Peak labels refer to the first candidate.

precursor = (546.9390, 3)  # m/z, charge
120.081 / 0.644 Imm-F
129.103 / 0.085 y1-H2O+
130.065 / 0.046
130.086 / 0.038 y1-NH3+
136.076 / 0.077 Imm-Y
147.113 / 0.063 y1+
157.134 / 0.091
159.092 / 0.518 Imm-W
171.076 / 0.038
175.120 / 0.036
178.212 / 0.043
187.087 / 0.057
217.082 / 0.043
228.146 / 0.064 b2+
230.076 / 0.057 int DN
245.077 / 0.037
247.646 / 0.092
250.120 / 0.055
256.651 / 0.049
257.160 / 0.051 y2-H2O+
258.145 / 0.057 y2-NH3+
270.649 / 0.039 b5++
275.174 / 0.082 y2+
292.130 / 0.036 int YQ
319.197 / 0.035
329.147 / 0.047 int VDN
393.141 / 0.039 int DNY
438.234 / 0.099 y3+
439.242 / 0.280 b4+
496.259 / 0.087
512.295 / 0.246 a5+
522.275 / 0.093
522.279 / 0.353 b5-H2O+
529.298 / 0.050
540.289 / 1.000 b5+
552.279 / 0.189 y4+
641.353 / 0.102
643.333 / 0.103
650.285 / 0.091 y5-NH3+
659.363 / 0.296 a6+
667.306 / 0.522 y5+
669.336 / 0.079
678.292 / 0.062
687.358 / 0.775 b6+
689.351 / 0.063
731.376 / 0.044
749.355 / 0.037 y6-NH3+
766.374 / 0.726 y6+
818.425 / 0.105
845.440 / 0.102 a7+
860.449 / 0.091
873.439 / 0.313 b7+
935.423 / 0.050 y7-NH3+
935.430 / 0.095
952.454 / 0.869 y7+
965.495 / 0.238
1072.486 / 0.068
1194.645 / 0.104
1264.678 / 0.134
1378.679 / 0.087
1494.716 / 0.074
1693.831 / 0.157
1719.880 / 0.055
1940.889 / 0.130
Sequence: RAPNTFWVDNYQK
Certainty: 99%
Precursor error: +0.1 ppm
Backbone bonds with an ion: 10 of 12
Source protein: Exosome complex component RRP40 (LOC113501751, A0A7E5WF35)
Measured neutral mass: 1637.795 Da
Stretches of unproven order: R1-A2, P3-N4

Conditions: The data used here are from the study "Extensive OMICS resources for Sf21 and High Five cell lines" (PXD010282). The study covers Spodoptera frugiperda and Trichoplusia ni. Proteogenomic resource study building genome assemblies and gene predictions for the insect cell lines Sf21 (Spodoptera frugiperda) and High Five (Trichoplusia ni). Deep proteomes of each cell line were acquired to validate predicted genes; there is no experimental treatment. Sample conditions: strain: High Five; material: cells; extract: tryptic peptides, high pH reversed-phase prefractionated; method: MaxQuant Andromeda peak list, HCD FTMS. Proteins were cut into peptides with trypsin. The peak lists were processed by MaxQuant, which moves fragments of known charge to their 1+ m/z.